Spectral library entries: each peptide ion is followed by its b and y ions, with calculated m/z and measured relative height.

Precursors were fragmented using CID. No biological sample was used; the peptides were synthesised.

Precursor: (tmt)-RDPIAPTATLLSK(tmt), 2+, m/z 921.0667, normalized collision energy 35
1340.8351 <1.000> = y11
501.2982 <0.470> = b2
1059.6611 <0.430> = y8
376.2757 <0.260> = y1
782.4722 <0.250> = b5
1455.8621 <0.180> = y12
790.5236 <0.170> = y5
1130.6982 <0.170> = y9
463.3078 <0.160> = y2
689.4759 <0.160> = y4
576.3918 <0.130> = y3
1378.8256 <0.130> = b11
711.4351 <0.110> = b4
386.2713 <0.100> = b1
861.5607 <0.090> = y6
1465.8575 <0.090> = b12
733.4324 <0.060> = b12++
1265.7415 <0.060> = b10
633.3744 <0.050> = b10++
962.6083 <0.040> = y7
879.5250 <0.030> = b6
1051.6097 <0.030> = b8
1152.6575 <0.030> = b9
490.7899 <0.020> = b7++
526.3085 <0.020> = b8++
530.3342 <0.020> = y8++
622.3948 <0.020> = y10++
670.9211 <0.020> = y11++
728.4346 <0.020> = y12++
980.5726 <0.020> = b7
1243.7823 <0.020> = y10
598.3510 <0.010> = b3

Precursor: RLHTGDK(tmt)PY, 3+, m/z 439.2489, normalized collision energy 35
519.3063 <1.000> = b7++
279.1339 <0.500> = y2
340.6774 <0.180> = b6++
407.2514 <0.160> = b3
567.8327 <0.100> = b8++
455.2476 <0.060> = y6++
636.3918 <0.040> = y3
680.3475 <0.040> = b6
182.0812 <0.030> = y1
254.6532 <0.030> = b4++
318.6996 <0.030> = y3++
204.1293 <0.020> = b3++
270.1924 <0.020> = b2
283.1639 <0.020> = b5++
404.7238 <0.020> = y5++
523.7770 <0.020> = y7++
580.3191 <0.020> = y8++
751.4188 <0.020> = y4
376.2130 <0.010> = y4++
808.4402 <0.010> = y5

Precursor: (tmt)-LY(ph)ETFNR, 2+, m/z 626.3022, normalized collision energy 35
586.2839 <1.000> = b2
537.2780 <0.250> = y4
715.3265 <0.250> = b3
1077.4856 <0.240> = b6
816.3742 <0.100> = b4
963.4426 <0.090> = b5
436.2303 <0.080> = y3
909.3502 <0.080> = y6
289.1619 <0.060> = y2
343.2543 <0.050> = b1
666.3206 <0.030> = y5

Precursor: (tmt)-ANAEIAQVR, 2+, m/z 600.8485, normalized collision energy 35
615.3300 <1.000> = b4
586.3671 <0.790> = y5
728.4140 <0.640> = b5
927.5097 <0.630> = b7
900.4897 <0.470> = y8
799.4511 <0.450> = b6
1026.5781 <0.380> = b8
415.2502 <0.270> = b2
301.2073 <0.210> = b1
786.4468 <0.200> = y7
486.2874 <0.180> = b3
473.2831 <0.130> = y4
715.4097 <0.130> = y6
175.1190 <0.090> = y1
274.1874 <0.090> = y2
402.2459 <0.060> = y3
450.7485 <0.020> = y8++

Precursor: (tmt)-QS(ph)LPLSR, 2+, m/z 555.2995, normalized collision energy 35
585.3719 <1.000> = y5
472.2878 <0.960> = y4
525.2272 <0.210> = b2
358.2288 <0.160> = b1
848.4481 <0.100> = b5
175.1190 <0.070> = y1
638.3112 <0.070> = b3
262.1510 <0.050> = y2
376.6888 <0.050> = y6++
752.3702 <0.040> = y6
375.2350 <0.030> = y3
735.3640 <0.020> = b4
935.4800 <0.020> = b6

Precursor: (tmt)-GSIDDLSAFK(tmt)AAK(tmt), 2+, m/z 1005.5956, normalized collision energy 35
717.3616 <1.000> = b5
1293.8295 <0.650> = y8
602.3347 <0.560> = b4
647.4184 <0.540> = y8++
376.2757 <0.470> = y1
704.9318 <0.470> = y9++
1408.8564 <0.430> = y9
988.5148 <0.250> = b8
1180.7454 <0.240> = y7
875.6078 <0.230> = y4
1022.6763 <0.190> = y5
782.4427 <0.170> = b11++
817.9614 <0.170> = b12++
917.4777 <0.170> = b7
518.3500 <0.150> = y3
830.4457 <0.150> = b6
1093.7134 <0.150> = y6
1135.5833 <0.130> = b9
447.3128 <0.110> = y2
862.5034 <0.090> = y12++
1492.8412 <0.090> = b10
1634.9154 <0.090> = b12
374.2237 <0.080> = b2
746.9242 <0.080> = b10++
1523.8834 <0.080> = y10
487.3078 <0.070> = b3
818.9874 <0.070> = y11++
1563.8783 <0.070> = b11
1636.9674 <0.070> = y11
762.4453 <0.060> = y10++
590.8763 <0.050> = y7++
547.3604 <0.040> = y6++
287.1917 <0.010> = b1
1723.9995 <0.010> = y12

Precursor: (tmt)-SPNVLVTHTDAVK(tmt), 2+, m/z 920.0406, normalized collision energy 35
546.3813 <1.000> = y3
1000.5625 <0.940> = y7
839.5188 <0.830> = b6
1293.7001 <0.720> = b10
762.4559 <0.710> = y5
740.4504 <0.700> = b5
376.2757 <0.560> = y1
899.5148 <0.540> = y6
627.3663 <0.460> = b4
1099.6309 <0.440> = y8
761.9432 <0.400> = y12++
1212.7150 <0.390> = y9
1522.8790 <0.380> = y12
1463.8055 <0.310> = b12
661.4082 <0.270> = y4
940.5665 <0.260> = b7
528.2979 <0.210> = b3
475.3441 <0.190> = y2
317.2022 <0.170> = b1
682.8722 <0.160> = b11++
1077.6254 <0.150> = b8
647.3536 <0.130> = b10++
1364.7372 <0.130> = b11
732.4064 <0.120> = b12++
1178.6731 <0.100> = b9
1311.7833 <0.050> = y10
606.8611 <0.040> = y9++
713.4168 <0.040> = y11++
1425.8263 <0.030> = y11
656.3953 <0.020> = y10++
414.2550 <0.010> = b2
589.8402 <0.010> = b9++

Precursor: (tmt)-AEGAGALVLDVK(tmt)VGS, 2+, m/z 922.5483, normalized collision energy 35
791.9821 <1.000> = b12++
841.5163 <0.910> = b13++
870.0270 <0.820> = b14++
718.4661 <0.580> = y5
1126.6306 <0.560> = b10
799.4511 <0.320> = b7
898.5195 <0.290> = b8
686.3671 <0.270> = b6
946.5771 <0.240> = y7
833.4930 <0.210> = y6
1045.6455 <0.190> = y8
615.3300 <0.180> = b5
619.3976 <0.180> = y4
772.4483 <0.160> = y14++
1158.7295 <0.150> = y9
430.2499 <0.130> = b2
1011.6036 <0.130> = b9
1286.7881 <0.130> = y11
558.3085 <0.120> = b4
487.2714 <0.110> = b3
1414.8467 <0.110> = y13
1225.6990 <0.100> = b11
1229.7666 <0.070> = y10
301.2073 <0.060> = b1
1543.8893 <0.050> = y14
1357.8252 <0.040> = y12
579.8684 <0.020> = y9++
643.8977 <0.020> = y11++
679.4163 <0.020> = y12++